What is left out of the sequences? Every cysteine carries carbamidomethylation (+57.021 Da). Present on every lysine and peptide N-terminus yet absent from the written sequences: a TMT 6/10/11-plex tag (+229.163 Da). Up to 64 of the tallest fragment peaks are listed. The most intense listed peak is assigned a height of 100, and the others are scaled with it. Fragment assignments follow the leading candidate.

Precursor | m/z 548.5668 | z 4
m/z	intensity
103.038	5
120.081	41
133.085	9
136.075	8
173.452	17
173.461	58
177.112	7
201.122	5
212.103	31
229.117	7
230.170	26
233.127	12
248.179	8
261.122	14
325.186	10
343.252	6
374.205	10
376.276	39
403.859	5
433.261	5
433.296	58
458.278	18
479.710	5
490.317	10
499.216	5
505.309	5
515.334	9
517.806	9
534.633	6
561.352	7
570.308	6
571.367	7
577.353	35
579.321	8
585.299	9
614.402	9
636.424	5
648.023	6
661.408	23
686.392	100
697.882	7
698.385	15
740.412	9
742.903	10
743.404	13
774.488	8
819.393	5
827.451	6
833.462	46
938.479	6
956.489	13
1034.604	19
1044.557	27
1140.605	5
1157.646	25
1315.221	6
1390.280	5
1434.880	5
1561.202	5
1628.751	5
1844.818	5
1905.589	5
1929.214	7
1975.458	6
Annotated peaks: 376.276 = y1 +K, 433.296 = y2 +G, 661.408 = y4 +LD, 774.488 = y5 +L, 1034.604 = y7 +PY, 517.806 = y7++, 343.252 = b1 +L, 458.278 = b2 +D, 571.367 = b3 +L, 686.392 = b4 +D, 833.462 = b5 +F, 1044.557 = b7 +PN, 1157.646 = b8 +L, 1140.605 = b8-NH3, 201.122 = int DL-CO, 212.103 = int PN, 229.117 = int DL, 233.127 = int PY-CO, 261.122 = int PY, 325.186 = int PNL, 374.205 = int LPY, 585.299 = int PNLPY, 698.385 = int PNLPYL, 120.081 = immonium F, 136.075 = immonium Y, 230.170 = tag ion
Ranked matches:
#1 LDLDFPNLPYLLDGK (prob. 99%)
Modified residues: only the fixed ones | Molecular formula: C98[13C]8H165N19[15N]2O28 | Mass error: +1.8 ppm | Matched intensity: 62% | Bond coverage: 11 of 14 | From protein: Glutathione S-transferase Mu 3 (GSTM3, P21266) | Protein's organism: Homo sapiens

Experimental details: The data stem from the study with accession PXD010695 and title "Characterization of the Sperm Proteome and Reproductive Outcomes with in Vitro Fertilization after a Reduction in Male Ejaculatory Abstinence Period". Organism of origin: Homo sapiens. Recorded for this sample: material: sperm from semen; clinical group: normal. The protease used was trypsin. The spectra come from Orbitrap Fusion, and fragmentation was by HCD.